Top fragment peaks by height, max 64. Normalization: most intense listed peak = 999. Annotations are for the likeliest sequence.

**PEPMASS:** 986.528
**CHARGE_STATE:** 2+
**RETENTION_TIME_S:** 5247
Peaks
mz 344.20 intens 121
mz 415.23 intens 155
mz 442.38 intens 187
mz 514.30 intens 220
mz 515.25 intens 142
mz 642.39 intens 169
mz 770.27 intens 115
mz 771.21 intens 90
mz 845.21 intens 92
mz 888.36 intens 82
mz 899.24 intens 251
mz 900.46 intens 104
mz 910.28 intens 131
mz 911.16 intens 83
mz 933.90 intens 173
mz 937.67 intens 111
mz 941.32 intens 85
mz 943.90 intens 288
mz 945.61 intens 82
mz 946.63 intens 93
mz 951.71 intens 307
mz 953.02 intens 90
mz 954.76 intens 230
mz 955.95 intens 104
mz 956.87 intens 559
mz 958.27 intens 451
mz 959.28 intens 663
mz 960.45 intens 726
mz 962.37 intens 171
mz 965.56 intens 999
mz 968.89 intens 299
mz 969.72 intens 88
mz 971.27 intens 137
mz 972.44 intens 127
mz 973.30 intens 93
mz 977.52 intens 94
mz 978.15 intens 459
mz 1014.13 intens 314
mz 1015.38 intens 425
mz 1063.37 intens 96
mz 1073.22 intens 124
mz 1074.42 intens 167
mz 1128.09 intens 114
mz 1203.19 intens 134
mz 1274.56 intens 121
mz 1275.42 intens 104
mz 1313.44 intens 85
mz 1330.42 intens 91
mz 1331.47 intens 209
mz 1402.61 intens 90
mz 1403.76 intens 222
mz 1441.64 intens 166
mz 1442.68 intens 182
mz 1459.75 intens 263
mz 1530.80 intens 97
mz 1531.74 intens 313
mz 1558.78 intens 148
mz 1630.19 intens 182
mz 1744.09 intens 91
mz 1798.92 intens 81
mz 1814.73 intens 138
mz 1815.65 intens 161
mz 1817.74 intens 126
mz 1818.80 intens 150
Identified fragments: 442.38 (y4), 845.21 (y7), 958.27 (y8), 1073.22 (y9), 1330.42 (y11), 344.20 (b1), 415.23 (b2), 514.30 (b3), 642.39 (b4), 770.27 (b5), 899.24 (b6), 1014.13 (b7), 1274.56 (b9), 1402.61 (b10), 1530.80 (b11), 941.32 (y8-17), 1441.64 (y12-17), 977.52 (precursor-18^2+), 1275.42 (b9 iso1), 1442.68 (y12-17 iso1)
Likeliest peptide: [TMT6plex]-NAVQQEDLFQQPGLR
Est. probability: 99%
Lower-ranked matches: none found
Calculated monoisotopic mass: 1971.0377 Da; Matched intensity: 25%; Bonds covered: 11 of 14; Source protein: Type II inositol 1,4,5-trisphosphate 5-phosphatase (INPP5B, P32019); Stretches of unproven order: P12-R15

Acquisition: The sample analysed here came from Homo sapiens. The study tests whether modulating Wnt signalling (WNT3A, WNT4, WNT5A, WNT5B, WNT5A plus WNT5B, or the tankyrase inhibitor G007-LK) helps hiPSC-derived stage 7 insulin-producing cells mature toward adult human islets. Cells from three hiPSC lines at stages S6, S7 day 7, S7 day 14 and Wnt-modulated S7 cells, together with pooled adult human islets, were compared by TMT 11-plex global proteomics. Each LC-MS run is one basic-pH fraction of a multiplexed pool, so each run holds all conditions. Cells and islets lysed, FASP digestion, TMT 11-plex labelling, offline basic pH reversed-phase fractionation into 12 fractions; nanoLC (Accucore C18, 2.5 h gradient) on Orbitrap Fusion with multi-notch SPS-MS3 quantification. Experimental condition: run type: fraction series; material: hiPSC-derived pancreatic endocrine cells and adult pancreatic islets (mixed in TMT pool); extract: basic pH reversed-phase peptide fraction. Cleaved with trypsin. The mass spectrometer used was Orbitrap Fusion, with CID as the fragmentation method. Fragment masses are of low resolution, good to about 0.5 m/z.